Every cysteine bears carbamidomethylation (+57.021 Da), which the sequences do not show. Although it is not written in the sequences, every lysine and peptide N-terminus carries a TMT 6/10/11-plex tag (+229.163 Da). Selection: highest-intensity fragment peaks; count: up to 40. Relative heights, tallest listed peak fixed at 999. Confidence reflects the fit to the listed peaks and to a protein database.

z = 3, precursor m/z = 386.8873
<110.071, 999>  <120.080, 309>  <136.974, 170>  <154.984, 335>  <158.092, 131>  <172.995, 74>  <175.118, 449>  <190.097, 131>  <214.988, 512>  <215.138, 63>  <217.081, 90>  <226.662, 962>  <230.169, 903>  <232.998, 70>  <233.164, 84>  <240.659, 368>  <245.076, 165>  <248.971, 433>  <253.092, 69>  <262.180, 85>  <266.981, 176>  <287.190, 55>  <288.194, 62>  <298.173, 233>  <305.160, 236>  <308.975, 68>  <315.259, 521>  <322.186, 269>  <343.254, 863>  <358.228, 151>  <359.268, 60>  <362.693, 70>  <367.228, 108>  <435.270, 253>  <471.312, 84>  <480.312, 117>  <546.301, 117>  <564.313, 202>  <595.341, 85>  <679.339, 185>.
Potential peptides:
1. LHDELFR - 0.99
Mods: only the fixed ones
Chemical formula: C50[13C]4H84N13[15N]O14
Calculated monoisotopic mass: 1157.6396 Da
Intensity explained: 64%
Cleavages seen: 6 of 6
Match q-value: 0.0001
Residues the ladder does not order: none
Assigned peaks: H immonium = 110.071 | F immonium = 120.080 | y1-NH3 = 158.092 | y1 = 175.118 | DE-CO internal = 217.081 | tag ion = 230.169 | b2^2 = 240.659 | DE internal = 245.076 | HD internal = 253.092 | b3^2 = 298.173 | y2-NH3 = 305.160 | a1 = 315.259 | y2 = 322.186 | b1 = 343.254 | b4^2 = 362.693 | y3 = 435.270 | b2 = 480.312 | y4-H2O = 546.301 | y4 = 564.313 | b3 = 595.341 | y5 = 679.339

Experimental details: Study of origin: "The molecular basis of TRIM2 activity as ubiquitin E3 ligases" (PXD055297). The study covers Homo sapiens and Mus musculus. Experimental condition: method: TMT isobaric labelling, high pH reversed-phase fractionation, nanoLC-MS/MS DDA; fraction: fraction 11. Proteolysis: trypsin. MS/MS fragmentation: HCD.